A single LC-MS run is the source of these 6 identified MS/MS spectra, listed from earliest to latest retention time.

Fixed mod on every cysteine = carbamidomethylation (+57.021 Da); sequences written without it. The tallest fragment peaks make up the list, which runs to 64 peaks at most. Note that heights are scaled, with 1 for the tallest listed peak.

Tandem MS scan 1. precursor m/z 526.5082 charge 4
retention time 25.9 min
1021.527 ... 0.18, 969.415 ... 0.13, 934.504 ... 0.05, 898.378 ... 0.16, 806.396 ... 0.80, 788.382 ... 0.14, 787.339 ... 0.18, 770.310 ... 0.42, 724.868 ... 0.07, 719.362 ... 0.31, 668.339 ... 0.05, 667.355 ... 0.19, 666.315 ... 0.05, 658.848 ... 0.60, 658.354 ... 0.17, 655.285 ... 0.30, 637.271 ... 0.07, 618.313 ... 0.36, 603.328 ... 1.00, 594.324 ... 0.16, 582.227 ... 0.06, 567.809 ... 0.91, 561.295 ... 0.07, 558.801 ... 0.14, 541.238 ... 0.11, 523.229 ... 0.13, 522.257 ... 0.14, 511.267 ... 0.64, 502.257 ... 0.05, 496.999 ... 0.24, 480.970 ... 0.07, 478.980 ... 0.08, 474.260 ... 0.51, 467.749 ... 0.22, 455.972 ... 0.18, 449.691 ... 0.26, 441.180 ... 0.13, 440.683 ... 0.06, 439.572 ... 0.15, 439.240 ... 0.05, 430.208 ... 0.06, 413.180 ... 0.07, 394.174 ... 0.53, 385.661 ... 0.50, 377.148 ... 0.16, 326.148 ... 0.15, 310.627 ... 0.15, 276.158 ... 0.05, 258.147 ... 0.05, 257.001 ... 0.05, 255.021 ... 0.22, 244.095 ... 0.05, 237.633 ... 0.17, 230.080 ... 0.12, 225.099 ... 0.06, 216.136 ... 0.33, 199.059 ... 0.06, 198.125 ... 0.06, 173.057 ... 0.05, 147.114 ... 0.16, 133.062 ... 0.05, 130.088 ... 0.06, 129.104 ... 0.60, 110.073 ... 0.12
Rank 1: TSHSQGGDQALSKSTGSPTEK
Estimated probability: 99%
Protein: Carbohydrate sulfotransferase 9 (CHST9, Q7L1S5)
Fragment matches: 110.073 Imm-H, 129.104 y1-H2O, 130.088 y1-NH3, 147.114 y1, 173.057 internal GD, 198.125 internal SK-H2O, 216.136 internal SK, 225.099 internal SH, 230.080 internal GGD, 237.633 y4^2, 244.095 internal DQ, 258.147 y2-H2O, 276.158 y2, 326.148 b3, 377.148 b8-NH3^2, 385.661 b8^2, 413.180 b4, 440.683 b9-H2O^2, 441.180 b9-NH3^2, 449.691 b9^2, 467.749 y9^2, 474.260 y4, 502.257 y10-H2O^2, 511.267 y10^2, 522.257 prec-NH3^4, 523.229 b5-H2O, 541.238 b5, 558.801 y11-H2O^2, 561.295 y5, 567.809 y11^2, 594.324 y12-H2O^2, 603.328 y12^2, 618.313 y6, 637.271 b7-H2O, 655.285 b7, 658.354 y13-H2O^2, 658.848 y13-NH3^2, 667.355 y13^2, 719.362 y7, 724.868 y14^2, 770.310 b8, 788.382 y8-H2O, 806.396 y8, 898.378 b9, 934.504 y9, 969.415 b10, 1021.527 y10

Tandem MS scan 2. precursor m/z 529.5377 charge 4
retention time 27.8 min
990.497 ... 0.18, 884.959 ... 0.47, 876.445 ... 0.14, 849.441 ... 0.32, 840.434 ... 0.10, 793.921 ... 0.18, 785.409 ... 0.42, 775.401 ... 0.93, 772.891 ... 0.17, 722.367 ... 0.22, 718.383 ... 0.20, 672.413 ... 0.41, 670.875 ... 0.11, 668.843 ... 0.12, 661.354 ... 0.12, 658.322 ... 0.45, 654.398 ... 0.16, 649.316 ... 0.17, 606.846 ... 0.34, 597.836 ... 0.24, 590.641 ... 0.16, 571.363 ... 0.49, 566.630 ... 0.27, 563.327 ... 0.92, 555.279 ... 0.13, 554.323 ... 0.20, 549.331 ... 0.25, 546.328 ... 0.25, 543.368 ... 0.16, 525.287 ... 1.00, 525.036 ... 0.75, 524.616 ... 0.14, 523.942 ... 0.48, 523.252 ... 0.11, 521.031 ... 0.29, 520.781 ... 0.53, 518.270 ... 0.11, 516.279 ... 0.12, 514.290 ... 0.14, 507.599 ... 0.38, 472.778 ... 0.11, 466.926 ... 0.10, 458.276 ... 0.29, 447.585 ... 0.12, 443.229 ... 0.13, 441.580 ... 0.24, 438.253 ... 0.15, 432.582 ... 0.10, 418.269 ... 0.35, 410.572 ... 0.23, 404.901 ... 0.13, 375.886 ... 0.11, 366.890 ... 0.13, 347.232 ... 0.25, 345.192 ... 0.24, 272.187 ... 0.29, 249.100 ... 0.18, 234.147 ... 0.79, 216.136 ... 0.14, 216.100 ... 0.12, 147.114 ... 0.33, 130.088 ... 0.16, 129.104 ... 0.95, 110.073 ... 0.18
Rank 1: STRLLTKTSHSQGGDQALSK
Estimated probability: 99%
Protein: Carbohydrate sulfotransferase 9 (CHST9, Q7L1S5)
Fragment matches: 110.073 Imm-H, 129.104 y1-H2O, 130.088 y1-NH3, 147.114 y1, 216.100 internal SQ, 216.136 y2-H2O, 234.147 y2, 345.192 b3, 347.232 y3, 375.886 b10^3, 404.901 b11^3, 418.269 y4, 443.229 y9-H2O^2, 447.585 b12^3, 458.276 b4, 523.942 b15^3, 525.036 prec-H2O^4, 525.287 prec-NH3^4, 543.368 a5, 546.328 y5, 554.323 b10-H2O^2, 555.279 y11-H2O^2, 563.327 b10^2, 566.630 b16^3, 571.363 b5, 597.836 b11-H2O^2, 606.846 b11^2, 649.316 y13-H2O^2, 654.398 b6-H2O, 658.322 y13^2, 661.354 y6, 670.875 b12^2, 672.413 b6, 718.383 y7, 722.367 y14^2, 772.891 y15^2, 775.401 y8, 785.409 b15^2, 840.434 b16-H2O^2, 849.441 b16^2, 876.445 b17-NH3^2, 884.959 b17^2, 990.497 y10

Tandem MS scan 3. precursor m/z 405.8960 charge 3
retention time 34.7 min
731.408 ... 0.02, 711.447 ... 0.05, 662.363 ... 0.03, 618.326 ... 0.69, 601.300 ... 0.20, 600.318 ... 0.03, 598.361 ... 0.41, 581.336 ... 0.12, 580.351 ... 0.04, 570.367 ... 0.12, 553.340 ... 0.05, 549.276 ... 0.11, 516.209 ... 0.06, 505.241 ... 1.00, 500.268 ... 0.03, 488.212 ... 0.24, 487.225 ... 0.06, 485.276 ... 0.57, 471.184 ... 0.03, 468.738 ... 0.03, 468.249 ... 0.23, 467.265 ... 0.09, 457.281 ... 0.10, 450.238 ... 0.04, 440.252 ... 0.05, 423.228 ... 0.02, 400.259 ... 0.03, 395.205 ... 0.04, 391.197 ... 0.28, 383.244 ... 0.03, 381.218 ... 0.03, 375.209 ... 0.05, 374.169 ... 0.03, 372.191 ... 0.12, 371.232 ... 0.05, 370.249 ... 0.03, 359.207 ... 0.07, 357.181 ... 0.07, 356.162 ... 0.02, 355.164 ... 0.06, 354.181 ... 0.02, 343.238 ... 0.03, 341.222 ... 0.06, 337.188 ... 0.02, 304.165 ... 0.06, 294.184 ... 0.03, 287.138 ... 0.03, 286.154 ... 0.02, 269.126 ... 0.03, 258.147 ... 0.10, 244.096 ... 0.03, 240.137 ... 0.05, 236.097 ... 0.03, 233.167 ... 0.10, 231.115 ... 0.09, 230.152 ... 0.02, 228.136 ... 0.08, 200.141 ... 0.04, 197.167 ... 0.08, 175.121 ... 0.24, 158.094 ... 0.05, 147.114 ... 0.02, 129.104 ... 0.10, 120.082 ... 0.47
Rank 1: KENLLLNSER
Estimated probability: 99%
Protein: Carbohydrate sulfotransferase 9 (CHST9, Q7L1S5)
Fragment matches: 158.094 y1-NH3, 175.121 y1, 200.141 internal NL-CO, 228.136 internal NL, 230.152 a2, 240.137 b2-H2O, 244.096 internal EN, 258.147 b2, 286.154 y2-H2O, 287.138 y2-NH3, 304.165 y2, 341.222 internal NLL, 354.181 b3-H2O, 355.164 b3-NH3, 357.181 internal ENL, 372.191 b3, 374.169 y3-NH3, 391.197 y3, 457.281 a4, 467.265 b4-H2O, 468.249 b4-NH3, 485.276 b4, 487.225 y4-H2O, 488.212 y4-NH3, 505.241 y4, 570.367 a5, 580.351 b5-H2O, 581.336 b5-NH3, 598.361 b5, 600.318 y5-H2O, 601.300 y5-NH3, 618.326 y5, 711.447 b6, 731.408 y6

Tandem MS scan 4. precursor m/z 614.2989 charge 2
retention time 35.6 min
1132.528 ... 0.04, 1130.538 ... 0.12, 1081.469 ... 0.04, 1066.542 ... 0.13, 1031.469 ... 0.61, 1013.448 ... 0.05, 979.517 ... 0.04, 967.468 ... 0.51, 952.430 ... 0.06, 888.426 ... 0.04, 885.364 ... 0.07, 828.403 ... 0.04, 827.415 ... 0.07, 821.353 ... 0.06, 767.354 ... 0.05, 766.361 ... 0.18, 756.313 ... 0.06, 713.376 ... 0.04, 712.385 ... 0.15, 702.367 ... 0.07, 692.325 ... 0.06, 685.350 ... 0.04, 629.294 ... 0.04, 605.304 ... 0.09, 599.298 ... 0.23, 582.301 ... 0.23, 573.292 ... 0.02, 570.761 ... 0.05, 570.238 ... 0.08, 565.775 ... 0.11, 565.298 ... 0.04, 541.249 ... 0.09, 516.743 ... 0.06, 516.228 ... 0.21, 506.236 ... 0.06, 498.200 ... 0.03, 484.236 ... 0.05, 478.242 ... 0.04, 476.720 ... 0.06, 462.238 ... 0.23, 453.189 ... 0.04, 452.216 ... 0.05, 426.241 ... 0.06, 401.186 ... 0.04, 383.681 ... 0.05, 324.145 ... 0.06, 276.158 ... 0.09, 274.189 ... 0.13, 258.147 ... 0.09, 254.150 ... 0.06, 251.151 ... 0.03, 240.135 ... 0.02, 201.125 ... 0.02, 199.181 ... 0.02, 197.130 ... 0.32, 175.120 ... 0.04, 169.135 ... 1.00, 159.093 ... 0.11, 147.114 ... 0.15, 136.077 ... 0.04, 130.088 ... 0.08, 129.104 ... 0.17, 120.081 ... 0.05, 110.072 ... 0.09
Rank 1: PVGM[+15.9949]DIHWEK
Estimated probability: 99%
Protein: Carbohydrate sulfotransferase 9 (CHST9, Q7L1S5)
Fragment matches: 110.072 Imm-H, 129.104 y1-H2O, 130.088 y1-NH3, 147.114 y1, 159.093 Imm-W, 169.135 a2, 197.130 b2, 251.151 internal IH, 254.150 b3, 258.147 y2-H2O, 276.158 y2, 383.681 b7^2, 401.186 b4, 452.216 b5-CH4SO, 453.189 internal HWE, 462.238 y3, 476.720 b8^2, 484.236 y8-CH4SO^2, 498.200 b5-H2O, 516.228 y8^2, 541.249 b9^2, 565.298 b6-CH4SO, 565.775 y9^2, 582.301 prec-CH4SO^2, 599.298 y4, 605.304 prec-H2O^2, 629.294 b6, 702.367 b7-CH4SO, 712.385 y5, 766.361 b7, 827.415 y6, 952.430 b8, 967.468 y8-CH4SO, 1013.448 y8-H2O, 1031.469 y8, 1066.542 y9-CH4SO, 1081.469 b9, 1130.538 y9

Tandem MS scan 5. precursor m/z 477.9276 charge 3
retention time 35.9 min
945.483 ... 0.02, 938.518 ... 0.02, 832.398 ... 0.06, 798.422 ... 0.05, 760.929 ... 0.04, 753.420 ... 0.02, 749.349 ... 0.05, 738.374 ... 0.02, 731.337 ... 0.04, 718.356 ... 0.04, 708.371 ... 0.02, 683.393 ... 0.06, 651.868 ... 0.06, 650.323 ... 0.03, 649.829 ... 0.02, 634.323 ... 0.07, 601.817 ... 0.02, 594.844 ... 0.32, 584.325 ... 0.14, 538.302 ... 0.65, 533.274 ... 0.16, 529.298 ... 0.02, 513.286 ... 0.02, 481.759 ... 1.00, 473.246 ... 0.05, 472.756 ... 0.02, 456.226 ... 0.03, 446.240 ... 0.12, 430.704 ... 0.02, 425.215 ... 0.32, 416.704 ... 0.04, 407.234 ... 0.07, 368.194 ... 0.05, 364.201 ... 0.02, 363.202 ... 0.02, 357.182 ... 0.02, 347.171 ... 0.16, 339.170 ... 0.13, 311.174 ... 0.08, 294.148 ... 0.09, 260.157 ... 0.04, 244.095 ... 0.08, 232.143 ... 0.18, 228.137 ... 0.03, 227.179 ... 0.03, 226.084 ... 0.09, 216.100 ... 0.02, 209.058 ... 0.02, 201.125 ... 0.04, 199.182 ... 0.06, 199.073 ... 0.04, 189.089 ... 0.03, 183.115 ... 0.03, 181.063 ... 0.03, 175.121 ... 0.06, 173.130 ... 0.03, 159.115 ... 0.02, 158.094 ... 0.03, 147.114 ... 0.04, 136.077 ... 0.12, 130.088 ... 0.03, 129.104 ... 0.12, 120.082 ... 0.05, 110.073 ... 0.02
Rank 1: ENLLLNSERSTR
Estimated probability: 99%
Protein: Carbohydrate sulfotransferase 9 (CHST9, Q7L1S5)
Fragment matches: 158.094 y1-NH3, 175.121 y1, 189.089 internal ST, 199.182 internal LL-CO, 216.100 a2, 226.084 b2-H2O, 227.179 internal LL, 228.137 internal NL, 244.095 b2, 260.157 y4^2, 339.170 b3-H2O, 357.182 b3, 363.202 y3, 368.194 y6^2, 416.704 y7-NH3^2, 425.215 y7^2, 472.756 y8-H2O^2, 473.246 y8-NH3^2, 481.759 y8^2, 529.298 y9-H2O^2, 538.302 y9^2, 594.844 y10^2, 651.868 y11^2, 718.356 y6-NH3, 832.398 y7-NH3, 945.483 y8-NH3

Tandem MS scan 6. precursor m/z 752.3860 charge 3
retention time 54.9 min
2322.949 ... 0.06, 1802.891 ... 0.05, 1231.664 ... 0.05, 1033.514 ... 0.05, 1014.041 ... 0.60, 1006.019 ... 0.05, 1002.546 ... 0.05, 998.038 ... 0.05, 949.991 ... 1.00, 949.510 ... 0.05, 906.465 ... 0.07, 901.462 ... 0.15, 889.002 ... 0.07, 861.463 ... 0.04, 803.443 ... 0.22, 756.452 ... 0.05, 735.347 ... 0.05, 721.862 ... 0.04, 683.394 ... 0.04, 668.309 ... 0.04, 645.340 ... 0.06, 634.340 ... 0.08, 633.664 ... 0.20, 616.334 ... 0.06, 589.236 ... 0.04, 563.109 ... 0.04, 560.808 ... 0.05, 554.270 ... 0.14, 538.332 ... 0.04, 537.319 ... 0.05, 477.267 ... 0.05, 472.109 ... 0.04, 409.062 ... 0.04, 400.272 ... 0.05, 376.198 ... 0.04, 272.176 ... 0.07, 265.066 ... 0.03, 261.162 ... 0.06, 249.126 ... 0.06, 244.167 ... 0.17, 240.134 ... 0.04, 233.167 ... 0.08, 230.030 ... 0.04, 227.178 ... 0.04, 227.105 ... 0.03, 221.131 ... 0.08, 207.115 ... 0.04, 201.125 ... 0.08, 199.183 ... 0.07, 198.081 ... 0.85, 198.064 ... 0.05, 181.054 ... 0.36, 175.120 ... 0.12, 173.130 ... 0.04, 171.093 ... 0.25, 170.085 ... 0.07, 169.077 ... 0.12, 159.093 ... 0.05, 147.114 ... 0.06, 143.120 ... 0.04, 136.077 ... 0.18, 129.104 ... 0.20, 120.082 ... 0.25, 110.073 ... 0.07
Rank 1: [+42.0106]-WKPPMIDNPSYQGIWKPR
Estimated probability: 90%
Protein: Calnexin (CANX, P27824)
Fragment matches: 136.077 Imm-Y, 159.093 Imm-W, 175.120 y1, 272.176 y2, 400.272 y3, 554.270 internal PPMID, 616.334 y10^2, 633.664 y16^3, 668.309 internal PPMIDN, 721.862 y12-H2O^2, 756.452 y6, 901.462 y15^2, 949.991 y16^2, 1014.041 y17^2, 1231.664 y10

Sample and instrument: The sample was obtained from Homo sapiens. Proteins were subjected to digestion with trypsin. Fragmentation type: HCD.